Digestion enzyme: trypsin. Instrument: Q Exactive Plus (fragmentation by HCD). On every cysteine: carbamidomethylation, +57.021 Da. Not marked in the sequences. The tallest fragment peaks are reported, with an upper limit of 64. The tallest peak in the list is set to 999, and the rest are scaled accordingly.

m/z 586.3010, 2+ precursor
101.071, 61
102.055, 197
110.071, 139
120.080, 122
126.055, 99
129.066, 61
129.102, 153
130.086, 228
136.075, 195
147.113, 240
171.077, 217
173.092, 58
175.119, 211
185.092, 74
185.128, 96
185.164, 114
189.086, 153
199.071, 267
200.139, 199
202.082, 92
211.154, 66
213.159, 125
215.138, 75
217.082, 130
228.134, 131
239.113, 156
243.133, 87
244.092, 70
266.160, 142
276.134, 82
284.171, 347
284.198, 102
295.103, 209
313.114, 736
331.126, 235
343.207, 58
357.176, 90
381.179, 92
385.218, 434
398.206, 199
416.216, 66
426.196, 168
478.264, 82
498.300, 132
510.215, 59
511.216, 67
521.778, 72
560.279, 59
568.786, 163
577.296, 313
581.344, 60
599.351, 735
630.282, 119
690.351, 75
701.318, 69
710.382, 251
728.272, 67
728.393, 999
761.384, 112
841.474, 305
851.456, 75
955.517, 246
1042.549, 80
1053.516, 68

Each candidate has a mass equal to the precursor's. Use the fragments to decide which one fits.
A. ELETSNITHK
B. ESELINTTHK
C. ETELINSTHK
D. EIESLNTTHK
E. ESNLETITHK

Best fit: E
How many b and y ions match? 7 for A, 8 for B, 5 for C, 6 for D and 13 for E.

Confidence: very high
Labelled peaks: [(102.06, "a(1)"), (110.07, "imm H"), (129.10, "y(1)-H2O"), (130.09, "y(1)-NH3"), (147.11, "y(1)"), (189.09, "a(2)"), (199.07, "b(2)-H2O"), (200.14, "NL-CO internal"), (202.08, "SN internal"), (215.14, "TI internal"), (217.08, "b(2)"), (228.13, "NL internal"), (239.11, "TH internal"), (243.13, "LE internal"), (266.16, "y(2)-H2O"), (284.17, "y(2)"), (313.11, "b(3)-H2O"), (331.13, "b(3)"), (357.18, "NLE internal"), (385.22, "y(3)"), (426.20, "b(4)-H2O"), (478.26, "y(8) 2+"), (498.30, "y(4)"), (521.78, "y(9) 2+"), (577.30, "parent-H2O 2+"), (581.34, "y(5)-H2O"), (599.35, "y(5)"), (710.38, "y(6)-H2O"), (728.39, "y(6)"), (841.47, "y(7)"), (955.52, "y(8)"), (1042.55, "y(9)")]